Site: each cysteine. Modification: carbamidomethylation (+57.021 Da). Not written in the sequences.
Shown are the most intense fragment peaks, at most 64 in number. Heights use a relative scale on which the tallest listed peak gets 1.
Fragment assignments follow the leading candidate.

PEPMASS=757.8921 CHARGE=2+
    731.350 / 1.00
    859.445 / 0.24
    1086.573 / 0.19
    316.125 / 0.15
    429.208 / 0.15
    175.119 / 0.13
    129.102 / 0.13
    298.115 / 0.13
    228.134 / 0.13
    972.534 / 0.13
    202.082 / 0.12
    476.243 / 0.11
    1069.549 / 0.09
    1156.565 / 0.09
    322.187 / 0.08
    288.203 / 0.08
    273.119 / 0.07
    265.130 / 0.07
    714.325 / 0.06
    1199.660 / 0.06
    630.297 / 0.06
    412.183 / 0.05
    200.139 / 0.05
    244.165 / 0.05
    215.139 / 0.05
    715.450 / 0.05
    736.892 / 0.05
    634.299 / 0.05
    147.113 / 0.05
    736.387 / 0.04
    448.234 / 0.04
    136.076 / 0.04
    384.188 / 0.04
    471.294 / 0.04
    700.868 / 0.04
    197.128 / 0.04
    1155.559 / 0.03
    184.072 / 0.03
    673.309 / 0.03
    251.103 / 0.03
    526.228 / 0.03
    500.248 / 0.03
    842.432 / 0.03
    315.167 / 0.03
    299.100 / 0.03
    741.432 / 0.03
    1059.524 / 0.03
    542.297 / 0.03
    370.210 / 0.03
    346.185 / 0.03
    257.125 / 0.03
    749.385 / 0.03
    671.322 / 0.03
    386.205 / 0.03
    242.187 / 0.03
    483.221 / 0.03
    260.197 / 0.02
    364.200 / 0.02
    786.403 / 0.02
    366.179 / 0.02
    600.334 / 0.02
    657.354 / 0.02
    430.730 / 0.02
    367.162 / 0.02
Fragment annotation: y1 at 175.119, b2-H2O at 184.072, int NL-CO at 200.139, b2 at 202.082, int NL at 228.134, int LK at 242.187, y2 at 288.203, b3-H2O at 298.115, b3-NH3 at 299.100, int SNL at 315.167, b3 at 316.125, y6++ at 366.179, b4-NH3 at 412.183, b4 at 429.208, y3 at 448.234, b5-NH3 at 526.228, y10++ at 600.334, y5 at 634.299, y11++ at 657.354, y12++ at 700.868, y6-NH3 at 714.325, y6 at 731.350, y7 at 859.445, y8 at 972.534, y9-NH3 at 1069.549, y9 at 1086.573, y10 at 1199.660
Top hit: (+43.01)-ASNLNLKPGECLR
ID confidence: confident
Intensity explained: 66%; Bond coverage: 11 of 12; Measured neutral mass: 1513.770 Da

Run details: Sample source (organism): Homo sapiens. Experimental condition: clinical group: histologically normal; time: adult; material: monocytes; extract: basic reversed-phase peptide fractionation; method: basic reversed-phase fractionation, LTQ Orbitrap Elite; fraction: 07. Spectra were acquired by HCD fragmentation.